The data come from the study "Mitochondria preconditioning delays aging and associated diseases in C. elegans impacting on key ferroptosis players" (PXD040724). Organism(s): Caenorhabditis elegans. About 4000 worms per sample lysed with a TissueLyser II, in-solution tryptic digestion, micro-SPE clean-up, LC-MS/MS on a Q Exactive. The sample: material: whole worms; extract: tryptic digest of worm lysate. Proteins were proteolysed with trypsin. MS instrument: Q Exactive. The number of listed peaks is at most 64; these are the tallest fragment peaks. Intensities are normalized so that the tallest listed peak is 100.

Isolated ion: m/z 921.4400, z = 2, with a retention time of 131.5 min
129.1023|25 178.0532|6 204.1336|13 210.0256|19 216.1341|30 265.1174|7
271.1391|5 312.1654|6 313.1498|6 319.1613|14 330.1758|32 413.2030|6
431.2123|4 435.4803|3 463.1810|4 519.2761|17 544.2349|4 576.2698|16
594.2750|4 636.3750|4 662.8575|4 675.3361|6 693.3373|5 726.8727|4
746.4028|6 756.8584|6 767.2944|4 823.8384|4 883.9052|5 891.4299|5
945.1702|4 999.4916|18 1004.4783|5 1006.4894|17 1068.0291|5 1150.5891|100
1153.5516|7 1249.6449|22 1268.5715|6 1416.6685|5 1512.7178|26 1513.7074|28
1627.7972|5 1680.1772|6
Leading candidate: SKNPFDFMENISIDGK
Assignment confidence: 0.99
Calculated monoisotopic mass: 1840.8665 Da
Matched intensity: 40%
Bonds covered: 9 of 15
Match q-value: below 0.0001
Protein match: Ribonucleoside-diphosphate reductase small chain (rnr-2, P42170)
Residues: 335-350
Measured neutral mass: 1840.865 Da
Order not fixed by the main ion series: S1-K2, P4-F5, M8-E9, N10-I11, S12-I13, G15-K16
Identified fragments:
| m/z | ion |
|---|---|
| 129.10 | y1-18 |
| 204.13 | y2 |
| 216.13 | b2 |
| 312.17 | b3-18 |
| 313.15 | b3-17 |
| 319.16 | y3 |
| 330.18 | b3 |
| 519.28 | y5 |
| 746.40 | y7 |
| 756.86 | y13^2 |
| 1006.49 | y9 |
| 1153.55 | y10 |
| 1268.57 | y11 |
| 1512.72 | y13 |